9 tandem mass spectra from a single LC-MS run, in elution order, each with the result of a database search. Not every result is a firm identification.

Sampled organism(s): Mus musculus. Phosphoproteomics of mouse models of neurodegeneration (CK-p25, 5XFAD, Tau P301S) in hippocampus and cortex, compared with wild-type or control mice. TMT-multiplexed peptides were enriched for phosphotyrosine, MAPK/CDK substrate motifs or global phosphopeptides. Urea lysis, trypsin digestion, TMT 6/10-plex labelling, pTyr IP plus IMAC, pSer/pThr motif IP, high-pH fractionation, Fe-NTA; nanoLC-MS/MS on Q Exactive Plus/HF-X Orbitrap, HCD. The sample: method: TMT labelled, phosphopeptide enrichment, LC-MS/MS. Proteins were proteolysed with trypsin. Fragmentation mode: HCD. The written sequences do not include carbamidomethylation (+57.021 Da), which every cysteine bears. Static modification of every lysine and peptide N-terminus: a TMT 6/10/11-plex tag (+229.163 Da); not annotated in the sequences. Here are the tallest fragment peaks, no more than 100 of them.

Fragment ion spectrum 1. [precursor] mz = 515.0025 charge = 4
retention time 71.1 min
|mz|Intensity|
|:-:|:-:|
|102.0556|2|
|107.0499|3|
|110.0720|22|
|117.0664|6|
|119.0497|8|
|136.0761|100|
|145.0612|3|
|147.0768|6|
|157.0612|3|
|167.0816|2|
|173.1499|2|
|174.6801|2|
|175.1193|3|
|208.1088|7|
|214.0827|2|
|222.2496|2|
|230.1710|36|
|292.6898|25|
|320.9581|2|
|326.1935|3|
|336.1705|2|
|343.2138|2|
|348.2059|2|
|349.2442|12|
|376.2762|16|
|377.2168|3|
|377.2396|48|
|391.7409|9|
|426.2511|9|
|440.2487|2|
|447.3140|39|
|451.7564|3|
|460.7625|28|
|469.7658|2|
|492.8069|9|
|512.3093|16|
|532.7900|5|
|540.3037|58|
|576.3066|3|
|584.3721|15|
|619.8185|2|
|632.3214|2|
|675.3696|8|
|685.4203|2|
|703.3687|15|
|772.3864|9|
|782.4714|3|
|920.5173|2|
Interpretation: FYYSSGSSS[Phospho]PTHAK - fairly high
Precursor mass error: +4.9 ppm; Organism: Mus musculus
What each peak is: y1 376.2762; y2 447.3140; y3 584.3721; y3^2+ 292.6898; y4 685.4203; y4^2+ 343.2138; y5 782.4714; y5^2+ 391.7409; b1 377.2396; b2 540.3037; b3 703.3687; y6-H3PO4^2+ 426.2511; y7-H3PO4^2+ 469.7658; b4-H2O 772.3864; a1 349.2442; a2 512.3093; a3 675.3696; int SG-CO 117.0664; int SG 145.0612; imm. H 110.0720; imm. Y 136.0761; cleaved tag 230.1710

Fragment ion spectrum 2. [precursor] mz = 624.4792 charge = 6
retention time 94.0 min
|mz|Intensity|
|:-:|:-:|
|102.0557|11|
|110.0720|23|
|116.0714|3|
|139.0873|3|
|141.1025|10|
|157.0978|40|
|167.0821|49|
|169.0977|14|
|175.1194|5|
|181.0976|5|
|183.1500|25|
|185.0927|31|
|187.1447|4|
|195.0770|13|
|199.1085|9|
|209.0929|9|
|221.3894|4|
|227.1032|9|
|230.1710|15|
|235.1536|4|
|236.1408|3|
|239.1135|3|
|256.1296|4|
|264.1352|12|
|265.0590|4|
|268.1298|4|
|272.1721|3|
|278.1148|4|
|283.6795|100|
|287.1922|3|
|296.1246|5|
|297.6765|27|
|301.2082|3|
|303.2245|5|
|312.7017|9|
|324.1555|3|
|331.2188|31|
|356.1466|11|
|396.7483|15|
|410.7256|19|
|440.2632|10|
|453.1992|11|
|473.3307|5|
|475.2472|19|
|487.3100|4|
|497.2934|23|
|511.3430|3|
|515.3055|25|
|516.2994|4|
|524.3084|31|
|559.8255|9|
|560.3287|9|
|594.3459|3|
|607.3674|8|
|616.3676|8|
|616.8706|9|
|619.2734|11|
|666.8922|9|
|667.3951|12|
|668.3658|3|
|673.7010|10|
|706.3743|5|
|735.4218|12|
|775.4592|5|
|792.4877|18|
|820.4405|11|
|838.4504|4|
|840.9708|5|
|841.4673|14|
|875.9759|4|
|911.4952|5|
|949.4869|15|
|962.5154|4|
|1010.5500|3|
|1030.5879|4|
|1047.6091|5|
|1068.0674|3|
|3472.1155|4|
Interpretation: TPS[Phospho]PPEEPSPLPSPTAS[Phospho]PNHTLAPASPAPVRPR - very low / TPS[Phospho]PPEEPSPLPS[Phospho]PTASPNHTLAPASPAPVRPR - very low / TPS[Phospho]PPEEPS[Phospho]PLPSPTASPNHTLAPASPAPVRPR - very low / TPSPPEEPS[Phospho]PLPSPTAS[Phospho]PNHTLAPASPAPVRPR - very low
What each peak is, taking the likeliest candidate: y1 175.1194; y2 272.1721; y5^2+ 312.7017; y7 792.4877; y7^2+ 396.7483; y8^2+ 440.2632; y10 1047.6091; y10^2+ 524.3084; y11^2+ 559.8255; y12^2+ 616.3676; y13^2+ 666.8922; y14^2+ 735.4218; y16^2+ 840.9708; b1 331.2188; y5-NH3 607.3674; y7-NH3 775.4592; y10-NH3 1030.5879; y10-H2O^2+ 515.3055; b3-H3PO4 497.2934; b4-H3PO4 594.3459; b6-H3PO4 820.4405; b7-H3PO4 949.4869; a1 303.2245; int PAS 256.1296; int PPE 324.1555; int PEE 356.1466; int PPEE 453.1992; imm. E 102.0557; imm. H 110.0720; cleaved tag 230.1710; y11^2+ isotope 560.3287; y12^2+ isotope 616.8706; y13^2+ isotope 667.3951

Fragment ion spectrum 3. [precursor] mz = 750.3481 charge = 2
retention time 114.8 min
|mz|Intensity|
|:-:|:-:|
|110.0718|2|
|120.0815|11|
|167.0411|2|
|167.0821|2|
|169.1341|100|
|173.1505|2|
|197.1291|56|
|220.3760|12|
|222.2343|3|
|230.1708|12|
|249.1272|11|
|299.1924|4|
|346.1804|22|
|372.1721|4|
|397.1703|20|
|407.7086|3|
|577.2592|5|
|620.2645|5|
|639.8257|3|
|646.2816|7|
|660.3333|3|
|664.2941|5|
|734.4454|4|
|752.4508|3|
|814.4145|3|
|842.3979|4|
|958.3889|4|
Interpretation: S[Phospho]PT[Phospho]SPVPVPVM - low / S[Phospho]PTS[Phospho]PVPVPVM - low
Organism: Mus musculus
What each peak is, taking the likeliest candidate: y2 249.1272; y3 346.1804; b1 397.1703; b6 958.3889; b3-H3PO4 577.2592; b4-H3PO4 664.2941; cleaved tag 230.1708

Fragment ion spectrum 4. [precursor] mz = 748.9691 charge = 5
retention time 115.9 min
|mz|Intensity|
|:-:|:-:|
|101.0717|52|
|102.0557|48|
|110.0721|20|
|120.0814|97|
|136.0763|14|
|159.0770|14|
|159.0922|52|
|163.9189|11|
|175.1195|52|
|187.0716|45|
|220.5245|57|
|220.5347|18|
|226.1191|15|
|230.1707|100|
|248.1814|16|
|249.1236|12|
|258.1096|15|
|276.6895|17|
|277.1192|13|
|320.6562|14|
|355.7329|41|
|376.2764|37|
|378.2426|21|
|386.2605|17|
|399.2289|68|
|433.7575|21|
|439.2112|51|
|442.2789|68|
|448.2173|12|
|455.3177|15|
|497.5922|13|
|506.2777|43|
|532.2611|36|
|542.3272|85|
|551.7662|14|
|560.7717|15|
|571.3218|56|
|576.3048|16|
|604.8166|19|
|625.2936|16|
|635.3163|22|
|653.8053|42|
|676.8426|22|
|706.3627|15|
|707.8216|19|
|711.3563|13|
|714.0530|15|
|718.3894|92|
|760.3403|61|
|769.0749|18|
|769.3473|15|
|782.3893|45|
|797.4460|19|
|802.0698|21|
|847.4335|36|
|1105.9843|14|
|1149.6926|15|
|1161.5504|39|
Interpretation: SRS[Phospho]PGTPAGEGSGSPPKWQIGEQEFEALM[Oxidation]R - medium / S[Phospho]RSPGTPAGEGSGSPPKWQIGEQEFEALM[Oxidation]R - very low / SRSPGT[Phospho]PAGEGSGSPPKWQIGEQEFEALM[Oxidation]R - very low
Organism: Mus musculus
What each peak is, taking the likeliest candidate: y1 175.1195; y4 506.2777; y5 635.3163; y6 782.3893; b3^2+ 320.6562; b6^2+ 448.2173; b8^2+ 532.2611; b9^2+ 560.7717; b10^2+ 625.2936; b11^2+ 653.8053; b14^2+ 769.3473; y4-CH4SO 442.2789; y5-CH4SO 571.3218; y6-CH4SO 718.3894; y7-CH4SO 847.4335; y10-CH4SO 1161.5504; b3-H3PO4 542.3272; b6-H3PO4 797.4460; b6-H3PO4^2+ 399.2289; b6-H2O^2+ 439.2112; b9-H2O^2+ 551.7662; b10-H3PO4^2+ 576.3048; b11-H3PO4^2+ 604.8166; b13-H3PO4^2+ 676.8426; b14-H2O^2+ 760.3403; int GT 159.0770; int GE 187.0716; int PAG 226.1191; int EF-CO 249.1236; int EQ 258.1096; int EF 277.1192; int PK 455.3177; imm. Q 101.0717; imm. E 102.0557; imm. F 120.0814; imm. W 159.0922; cleaved tag 230.1707

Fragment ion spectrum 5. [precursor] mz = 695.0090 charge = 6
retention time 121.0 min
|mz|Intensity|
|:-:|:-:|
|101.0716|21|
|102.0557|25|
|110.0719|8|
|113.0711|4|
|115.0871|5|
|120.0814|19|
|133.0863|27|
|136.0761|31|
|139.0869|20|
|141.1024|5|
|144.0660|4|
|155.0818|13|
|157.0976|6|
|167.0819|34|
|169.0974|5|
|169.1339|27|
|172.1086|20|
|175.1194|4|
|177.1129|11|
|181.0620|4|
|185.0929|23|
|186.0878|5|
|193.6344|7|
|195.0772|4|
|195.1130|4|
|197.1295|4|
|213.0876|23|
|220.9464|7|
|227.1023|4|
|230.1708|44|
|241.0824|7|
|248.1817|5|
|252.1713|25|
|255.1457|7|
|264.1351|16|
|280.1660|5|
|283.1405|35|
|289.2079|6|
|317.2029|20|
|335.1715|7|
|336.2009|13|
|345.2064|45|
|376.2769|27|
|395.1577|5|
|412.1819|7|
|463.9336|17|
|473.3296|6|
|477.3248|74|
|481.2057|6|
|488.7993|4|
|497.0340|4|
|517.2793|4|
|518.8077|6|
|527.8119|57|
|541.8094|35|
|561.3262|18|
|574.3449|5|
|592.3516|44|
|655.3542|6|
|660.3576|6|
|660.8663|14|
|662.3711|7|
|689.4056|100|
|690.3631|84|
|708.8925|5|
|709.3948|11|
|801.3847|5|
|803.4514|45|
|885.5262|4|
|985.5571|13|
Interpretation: SPFEIIS[Phospho]PPASPPEM[Oxidation]TGQRVPSAPGQES[Phospho]PVPDTK - low / SPFEIIS[Phospho]PPAS[Phospho]PPEM[Oxidation]TGQRVPSAPGQESPVPDTK - low / SPFEIIS[Phospho]PPASPPEM[Oxidation]TGQRVPS[Phospho]APGQESPVPDTK - very low
Organism: Mus musculus
What each peak is, taking the likeliest candidate: y1 376.2769; y2 477.3248; y3 592.3516; y4 689.4056; y4^2+ 345.2064; y6 885.5262; b1 317.2029; b3 561.3262; b4 690.3631; b5 803.4514; y3-H2O 574.3449; y4-H2O^2+ 336.2009; b7-H3PO4 985.5571; a1 289.2079; a4 662.3711; int PA-CO 141.1024; int PG 155.0818; int SP-CO 157.0976; int SP-H2O 167.0819; int PA 169.0974; int VP-CO 169.1339; int SP 185.0929; int GQ 186.0878; int PP 195.1130; int VP 197.1295; int PD 213.0876; int PE 227.1023; int PGQ 283.1405; int PGQE 412.1819; imm. Q 101.0716; imm. E 102.0557; imm. F 120.0814; cleaved tag 230.1708

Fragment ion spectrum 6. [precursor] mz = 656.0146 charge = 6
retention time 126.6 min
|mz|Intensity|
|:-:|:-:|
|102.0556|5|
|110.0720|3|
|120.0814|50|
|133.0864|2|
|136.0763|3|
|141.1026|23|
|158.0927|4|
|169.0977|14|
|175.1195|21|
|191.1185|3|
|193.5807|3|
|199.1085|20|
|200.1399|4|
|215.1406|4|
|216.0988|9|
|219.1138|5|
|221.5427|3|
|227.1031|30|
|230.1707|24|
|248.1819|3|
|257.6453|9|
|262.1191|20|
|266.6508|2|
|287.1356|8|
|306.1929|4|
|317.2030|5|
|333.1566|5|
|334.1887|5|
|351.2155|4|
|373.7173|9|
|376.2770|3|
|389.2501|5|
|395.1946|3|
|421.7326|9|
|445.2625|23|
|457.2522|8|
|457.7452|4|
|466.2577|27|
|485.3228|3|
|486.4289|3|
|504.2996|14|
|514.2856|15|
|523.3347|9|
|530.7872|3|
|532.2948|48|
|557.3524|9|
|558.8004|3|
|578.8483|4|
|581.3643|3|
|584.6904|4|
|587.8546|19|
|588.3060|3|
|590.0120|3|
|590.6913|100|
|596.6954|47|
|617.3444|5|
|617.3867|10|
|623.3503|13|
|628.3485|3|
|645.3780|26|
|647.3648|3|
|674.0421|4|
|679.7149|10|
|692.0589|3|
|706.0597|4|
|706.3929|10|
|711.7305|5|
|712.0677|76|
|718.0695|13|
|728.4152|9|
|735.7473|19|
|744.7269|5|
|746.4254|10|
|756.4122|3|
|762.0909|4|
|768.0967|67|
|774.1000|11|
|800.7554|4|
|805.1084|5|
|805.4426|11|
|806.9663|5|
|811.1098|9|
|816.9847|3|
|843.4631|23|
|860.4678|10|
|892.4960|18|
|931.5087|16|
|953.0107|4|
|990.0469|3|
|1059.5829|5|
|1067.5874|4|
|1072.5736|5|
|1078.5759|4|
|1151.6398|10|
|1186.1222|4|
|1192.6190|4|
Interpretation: SQSLTNAFNLPEPAPPRPSLS[Phospho]QDEVKAETIR - low / SQSLTNAFNLPEPAPPRPS[Phospho]LSQDEVKAETIR - low
Organism: Mus musculus
What each peak is, taking the likeliest candidate: y1 175.1195; y3 389.2501; y7^2+ 523.3347; y8^2+ 587.8546; y17^3+ 744.7269; y19^3+ 800.7554; b1 317.2030; b2 445.2625; b3 532.2948; b4 645.3780; b5 746.4254; b6 860.4678; b7 931.5087; b8 1078.5759; b9 1192.6190; y1-NH3 158.0927; y8-H2O^2+ 578.8483; y14-H3PO4^2+ 892.4960; y17-H3PO4^2+ 1067.5874; y19-H3PO4^2+ 1151.6398; b3-H2O 514.2856; b4-NH3 628.3485; b5-H2O 728.4152; a3 504.2996; a4 617.3867; int TNA 287.1356; int NAF 333.1566; int PPR 351.2155; int PEPA 395.1946; imm. E 102.0556; imm. F 120.0814; cleaved tag 230.1707

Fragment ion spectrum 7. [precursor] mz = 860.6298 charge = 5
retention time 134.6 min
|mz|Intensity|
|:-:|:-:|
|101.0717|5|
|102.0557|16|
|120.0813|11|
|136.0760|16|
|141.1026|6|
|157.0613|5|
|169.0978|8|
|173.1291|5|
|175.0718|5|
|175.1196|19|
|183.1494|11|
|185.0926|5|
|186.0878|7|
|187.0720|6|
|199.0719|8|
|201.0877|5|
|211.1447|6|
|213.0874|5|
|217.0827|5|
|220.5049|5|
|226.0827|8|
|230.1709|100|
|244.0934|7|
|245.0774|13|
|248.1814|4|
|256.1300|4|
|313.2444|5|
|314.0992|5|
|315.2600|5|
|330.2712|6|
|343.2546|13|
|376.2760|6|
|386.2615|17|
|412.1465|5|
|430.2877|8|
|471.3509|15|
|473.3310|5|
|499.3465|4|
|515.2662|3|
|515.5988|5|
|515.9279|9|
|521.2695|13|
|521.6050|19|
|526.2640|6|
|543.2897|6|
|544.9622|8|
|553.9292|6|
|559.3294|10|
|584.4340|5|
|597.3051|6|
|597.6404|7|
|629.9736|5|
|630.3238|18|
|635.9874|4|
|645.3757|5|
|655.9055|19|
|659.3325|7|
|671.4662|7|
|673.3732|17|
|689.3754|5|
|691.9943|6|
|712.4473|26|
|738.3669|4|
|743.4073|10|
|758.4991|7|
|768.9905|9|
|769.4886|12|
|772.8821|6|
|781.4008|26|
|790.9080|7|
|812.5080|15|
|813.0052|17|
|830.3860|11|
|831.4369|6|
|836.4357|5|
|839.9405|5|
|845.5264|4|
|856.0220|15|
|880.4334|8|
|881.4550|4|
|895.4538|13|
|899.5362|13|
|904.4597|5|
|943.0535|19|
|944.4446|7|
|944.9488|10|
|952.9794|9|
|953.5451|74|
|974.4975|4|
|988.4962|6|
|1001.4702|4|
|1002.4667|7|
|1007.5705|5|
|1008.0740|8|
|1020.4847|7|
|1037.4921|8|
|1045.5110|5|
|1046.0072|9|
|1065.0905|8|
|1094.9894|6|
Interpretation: ISENYS[Phospho]DKS[Phospho]DVENADESSSSILKPLISPAAER - high
Precursor mass error: +6.4 ppm; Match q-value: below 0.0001; Organism: Mus musculus
What each peak is: y1 175.1196; y5 543.2897; y6 630.3238; y7 743.4073; y9 953.5451; y10^2+ 655.9055; y11^2+ 712.4473; y12^2+ 768.9905; y13^2+ 812.5080; y14^2+ 856.0220; y15^2+ 899.5362; y16^2+ 943.0535; y17^2+ 1007.5705; y18^2+ 1065.0905; b1 343.2546; b2 430.2877; b3 559.3294; b4 673.3732; b5 836.4357; b8^2+ 738.3669; y5-NH3 526.2640; b7-H3PO4 1020.4847; b8-H3PO4^2+ 689.3754; b9-H3PO4^2+ 772.8821; b10-H3PO4^2+ 830.3860; b12-H3PO4^2+ 944.4446; b13-H3PO4^2+ 1001.4702; a1 315.2600; a4 645.3757; int SPA 256.1300; int ILK 584.4340; int SILK 671.4662; imm. E 102.0557; imm. Y 136.0760; cleaved tag 230.1709; y12^2+ isotope 769.4886; y13^2+ isotope 813.0052; b12-H3PO4^2+ isotope 944.9488; y17^2+ isotope 1008.0740

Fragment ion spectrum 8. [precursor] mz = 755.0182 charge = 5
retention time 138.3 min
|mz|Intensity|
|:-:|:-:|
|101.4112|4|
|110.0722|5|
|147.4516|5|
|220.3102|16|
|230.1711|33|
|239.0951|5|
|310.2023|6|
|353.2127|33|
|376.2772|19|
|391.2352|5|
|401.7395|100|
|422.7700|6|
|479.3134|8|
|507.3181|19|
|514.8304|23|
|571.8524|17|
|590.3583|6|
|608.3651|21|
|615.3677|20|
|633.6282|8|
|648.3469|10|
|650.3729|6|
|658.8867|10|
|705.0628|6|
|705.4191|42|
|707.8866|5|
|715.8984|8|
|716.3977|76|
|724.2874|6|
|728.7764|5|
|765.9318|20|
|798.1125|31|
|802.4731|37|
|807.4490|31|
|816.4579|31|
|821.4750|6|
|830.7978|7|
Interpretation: KQELANSSDVTLPDRPLS[Phospho]PPLTAPPTMK - medium / KQELANSSDVTLPDRPLSPPLT[Phospho]APPTMK - very low
Organism: Mus musculus
What each peak is, taking the likeliest candidate: y1 376.2772; y2 507.3181; y3 608.3651; y4 705.4191; y4^2+ 353.2127; y5 802.4731; y5^2+ 401.7395; b3^2+ 422.7700; b4^2+ 479.3134; b5^2+ 514.8304; b6^2+ 571.8524; b7^2+ 615.3677; b8^2+ 658.8867; b9^2+ 716.3977; b10^2+ 765.9318; b11^2+ 816.4579; b15^3+ 705.0628; y3-H2O 590.3583; b8-NH3^2+ 650.3729; b9-NH3^2+ 707.8866; b11-H2O^2+ 807.4490; cleaved tag 230.1711

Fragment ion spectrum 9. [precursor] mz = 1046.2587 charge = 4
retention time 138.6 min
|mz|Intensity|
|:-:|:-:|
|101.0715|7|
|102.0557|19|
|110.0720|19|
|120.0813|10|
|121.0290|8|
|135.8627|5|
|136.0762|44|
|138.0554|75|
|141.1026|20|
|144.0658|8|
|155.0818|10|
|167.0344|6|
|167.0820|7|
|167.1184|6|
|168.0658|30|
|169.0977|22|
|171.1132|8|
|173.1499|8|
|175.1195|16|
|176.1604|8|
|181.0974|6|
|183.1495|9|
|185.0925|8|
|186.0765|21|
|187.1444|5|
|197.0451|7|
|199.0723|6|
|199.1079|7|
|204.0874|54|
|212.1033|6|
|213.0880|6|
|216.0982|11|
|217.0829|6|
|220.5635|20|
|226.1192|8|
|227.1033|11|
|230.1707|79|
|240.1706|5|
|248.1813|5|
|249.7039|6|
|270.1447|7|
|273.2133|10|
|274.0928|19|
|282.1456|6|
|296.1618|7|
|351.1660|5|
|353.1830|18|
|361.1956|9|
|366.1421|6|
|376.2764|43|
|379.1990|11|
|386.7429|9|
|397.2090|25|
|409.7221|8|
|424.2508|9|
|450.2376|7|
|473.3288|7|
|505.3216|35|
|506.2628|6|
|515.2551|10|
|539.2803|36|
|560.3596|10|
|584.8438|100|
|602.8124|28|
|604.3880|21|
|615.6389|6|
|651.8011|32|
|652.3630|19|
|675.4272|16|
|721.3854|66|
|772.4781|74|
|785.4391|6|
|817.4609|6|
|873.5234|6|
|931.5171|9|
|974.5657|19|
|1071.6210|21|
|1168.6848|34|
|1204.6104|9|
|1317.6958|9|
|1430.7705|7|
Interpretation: GHDLS[Phospho]PLASDILTNTSGSMDEGDDYLPPTTPAVEK - high
Precursor mass error: +6.0 ppm; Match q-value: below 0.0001; Organism: Mus musculus
What each peak is: y1 376.2764; y2 505.3216; y3 604.3880; y4 675.4272; y5 772.4781; y5^2+ 386.7429; y6 873.5234; y7 974.5657; y8 1071.6210; y9 1168.6848; y9^2+ 584.8438; b2 424.2508; b3 539.2803; b3^2+ 270.1447; b4 652.3630; b7^2+ 515.2551; b10^2+ 651.8011; b5-H3PO4 721.3854; b5-H3PO4^2+ 361.1956; b6-H3PO4^2+ 409.7221; b7-H3PO4 931.5171; b10-H3PO4 1204.6104; b10-H3PO4^2+ 602.8124; b11-H3PO4 1317.6958; b12-H3PO4 1430.7705; int PA-CO 141.1026; int PA 169.0977; int AV 171.1132; int PT-H2O 181.0974; int PT 199.1079; int TN 216.0982; int PPT 296.1618; int PPTT 397.2090; imm. E 102.0557; imm. H 110.0720; imm. Y 136.0762; cleaved tag 230.1707